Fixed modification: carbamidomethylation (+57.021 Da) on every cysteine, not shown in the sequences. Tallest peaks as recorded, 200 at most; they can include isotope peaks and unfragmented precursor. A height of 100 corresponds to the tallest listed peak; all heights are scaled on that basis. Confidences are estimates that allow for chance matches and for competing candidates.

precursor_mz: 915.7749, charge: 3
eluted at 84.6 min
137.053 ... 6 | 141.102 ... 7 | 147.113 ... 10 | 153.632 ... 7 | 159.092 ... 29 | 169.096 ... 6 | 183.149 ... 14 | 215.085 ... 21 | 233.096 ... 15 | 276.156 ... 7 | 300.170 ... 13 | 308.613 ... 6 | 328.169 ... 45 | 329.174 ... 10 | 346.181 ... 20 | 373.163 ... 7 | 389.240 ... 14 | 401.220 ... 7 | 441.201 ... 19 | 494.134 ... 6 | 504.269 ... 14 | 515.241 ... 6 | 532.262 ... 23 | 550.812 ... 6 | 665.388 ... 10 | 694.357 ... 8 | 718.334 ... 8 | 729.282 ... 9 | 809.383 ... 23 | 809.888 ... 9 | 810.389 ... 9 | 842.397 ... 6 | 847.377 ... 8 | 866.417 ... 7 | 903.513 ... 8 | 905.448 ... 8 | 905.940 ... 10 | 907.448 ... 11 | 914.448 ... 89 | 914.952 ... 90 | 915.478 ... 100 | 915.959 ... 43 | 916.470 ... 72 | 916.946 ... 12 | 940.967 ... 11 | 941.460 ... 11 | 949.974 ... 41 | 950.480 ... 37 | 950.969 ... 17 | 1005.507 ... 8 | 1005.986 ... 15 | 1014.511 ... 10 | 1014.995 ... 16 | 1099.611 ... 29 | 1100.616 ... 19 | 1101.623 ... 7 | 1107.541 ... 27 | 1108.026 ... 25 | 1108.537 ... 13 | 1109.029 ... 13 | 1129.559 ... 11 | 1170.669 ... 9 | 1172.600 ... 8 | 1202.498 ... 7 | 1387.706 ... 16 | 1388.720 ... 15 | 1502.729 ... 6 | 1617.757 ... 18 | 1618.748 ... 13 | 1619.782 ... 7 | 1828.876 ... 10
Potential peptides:
* MTLWWEAPLN[Deamidated]DGCAPVTHYIIEK (0.98)
Modifications: deamidation on N10 | Formula: C126H185N29O36S2 | Theoretical neutral mass: 2744.2978 Da | Precursor error: +1.8 ppm | Share of listed intensity explained: 47% | Cleavages seen: 14 of 22 | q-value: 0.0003 | From protein: Titin (Ttn, A2ASS6) | Measured neutral mass: 2744.303 Da
Fragment annotation: int AP-CO 141.102 | y1 147.113 | immonium W 159.092 | int AP 169.096 | b2-H2O 215.085 | b2 233.096 | y2 276.156 | int LW 300.170 | b3-H2O 328.169 | b3-H2O 13C 329.174 | b3 346.181 | y3 389.240 | int TLW 401.220 | int PLN[Deamidated]D 441.201 | a4 504.269 | b4 532.262 | y5 665.388 | y12²⁺ 694.357 | b5 718.334 | y14²⁺ 809.383 | y14²⁺ 13C 809.888 | y14²⁺ 13C2 810.389 | b6 847.377 | y16-H2O²⁺ 905.448 | y17-H2O²⁺ 940.967 | y17²⁺ 949.974 | y17²⁺ 13C 950.480 | y18-NH3²⁺ 1005.986 | y9 1099.611 | y9 13C 1100.616 | y9 13C2 1101.623 | y19²⁺ 1107.541 | y10 1170.669 | y12 1387.706 | y12 13C 1388.720 | y13 1502.729 | y14 1617.757 | y14 13C 1618.748

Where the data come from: Derived from Mus musculus. The sample: material: primary myoblasts; genotype: floxed control (Tnf flox); time: 2 days differentiation; extract: nuclear protein fraction. The digestion used trypsin. Fragmentation was carried out by HCD, with Orbitrap Exploris 480 as the instrument.